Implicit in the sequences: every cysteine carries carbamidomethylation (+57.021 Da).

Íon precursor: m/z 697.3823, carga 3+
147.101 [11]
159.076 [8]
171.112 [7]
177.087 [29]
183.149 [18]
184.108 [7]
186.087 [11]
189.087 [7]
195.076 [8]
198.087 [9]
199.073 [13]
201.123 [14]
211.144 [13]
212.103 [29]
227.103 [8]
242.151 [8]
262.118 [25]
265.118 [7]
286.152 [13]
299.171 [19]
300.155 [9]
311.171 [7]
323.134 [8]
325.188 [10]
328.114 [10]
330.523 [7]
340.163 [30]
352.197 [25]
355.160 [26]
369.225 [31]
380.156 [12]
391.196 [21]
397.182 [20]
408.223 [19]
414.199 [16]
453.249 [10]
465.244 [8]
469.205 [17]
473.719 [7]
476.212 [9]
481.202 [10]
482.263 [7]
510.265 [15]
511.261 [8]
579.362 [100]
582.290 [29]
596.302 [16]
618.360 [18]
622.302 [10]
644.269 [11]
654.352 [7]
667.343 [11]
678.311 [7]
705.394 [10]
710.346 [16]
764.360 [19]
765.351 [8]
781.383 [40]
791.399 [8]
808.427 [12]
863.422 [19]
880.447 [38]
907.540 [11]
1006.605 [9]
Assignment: NPEQLQAVIGQLGPNQILSA [90%]
Molecular formula: C91H152N26O30
Calculated monoisotopic mass: 2089.1168 Da
Share of listed intensity explained: 40%
Backbone bonds with an ion: 7 of 19
Specificity: one end was not made by the enzyme
Order taken from the database: N1-P2, E3-Q4, I9-L18, S19-A20
Peak labels:
177.087 y2
212.103 b2
469.205 b4
582.290 b5
710.346 b6
781.383 b7
880.447 b8
159.076 y2-H2O
195.076 b2-NH3
323.134 b3-H2O
764.360 b7-NH3
863.422 b8-NH3
184.108 a2
299.171 internal QAV
340.163 internal PNQ
355.160 internal PEQ
397.182 internal GPNQ
453.249 internal PNQI
596.302 internal PEQLQ
667.343 internal PEQLQA

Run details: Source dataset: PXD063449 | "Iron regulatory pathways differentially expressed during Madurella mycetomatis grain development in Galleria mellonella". In terms of species, the sample is from Madurella mycetomatis. Experimental condition: strain: MM55; material: mycelia; treatment: iron limitation; time: 7 days; medium: iron-deplete yeast nitrogen base with glucose and glutamine, pH 6.5; extract: SDS lysate, FASP tryptic digest. The digesting enzyme was trypsin. Fragmentation: HCD; instrument: Q Exactive.